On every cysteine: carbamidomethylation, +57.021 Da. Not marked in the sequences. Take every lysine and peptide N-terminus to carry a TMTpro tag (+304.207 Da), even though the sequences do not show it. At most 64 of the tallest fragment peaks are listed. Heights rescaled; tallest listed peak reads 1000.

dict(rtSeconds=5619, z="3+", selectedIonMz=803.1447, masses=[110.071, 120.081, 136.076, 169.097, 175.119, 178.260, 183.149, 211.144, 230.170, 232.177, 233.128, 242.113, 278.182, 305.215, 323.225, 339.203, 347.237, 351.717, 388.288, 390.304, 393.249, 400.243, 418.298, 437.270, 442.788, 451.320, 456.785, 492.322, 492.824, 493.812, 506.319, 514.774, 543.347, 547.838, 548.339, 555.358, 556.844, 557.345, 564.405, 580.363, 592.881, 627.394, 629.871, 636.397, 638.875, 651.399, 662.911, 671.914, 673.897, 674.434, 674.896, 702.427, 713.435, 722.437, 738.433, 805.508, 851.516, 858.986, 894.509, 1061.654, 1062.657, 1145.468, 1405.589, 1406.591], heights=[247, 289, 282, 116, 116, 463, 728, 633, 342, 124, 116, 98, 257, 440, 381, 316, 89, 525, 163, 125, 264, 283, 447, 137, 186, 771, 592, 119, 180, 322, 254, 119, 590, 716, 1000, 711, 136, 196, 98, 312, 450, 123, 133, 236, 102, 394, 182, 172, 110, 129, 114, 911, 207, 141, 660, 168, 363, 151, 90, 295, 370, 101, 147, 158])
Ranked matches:
* IHFPLVTYAPIISAEK, very high
Elemental formula: C103[13C]14H185N21[15N]4O28
Theoretical neutral mass: 2406.4172 Da
Error: -2.0 ppm
Intensity explained: 58%
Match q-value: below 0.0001
Protein: Tubulin alpha-8 chain (Tuba8, Q9JJZ2)
Residues: 265-280
Protein's organism: Mus musculus
Order not shown by the fragments: Y8-A9, P10-I11
Marked peaks:
mz,ion
702.427,b3
451.320,y1
183.149,internal PL-CO
547.838,b7-H2O++
555.358,b2
738.433,y4
211.144,internal PL
456.785,b5++
351.717,b3++
418.298,b1
305.215,whole tag
651.399,y3
1062.657,y7 iso1
851.516,y5
580.363,y2
1061.654,y7
120.081,F immonium
400.243,b4++
136.076,Y immonium
278.182,b2++
506.319,b6++
110.071,H immonium
556.844,b7++
674.434,a3
390.304,a1
169.097,internal AP
673.897,b9++

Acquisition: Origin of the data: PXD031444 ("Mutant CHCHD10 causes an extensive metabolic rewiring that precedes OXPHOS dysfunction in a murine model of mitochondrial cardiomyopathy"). The material is from Mus musculus. Experimental condition: material: heart. The protein sample was treated with trypsin for digestion. Instrument: Orbitrap Fusion Lumos, HCD.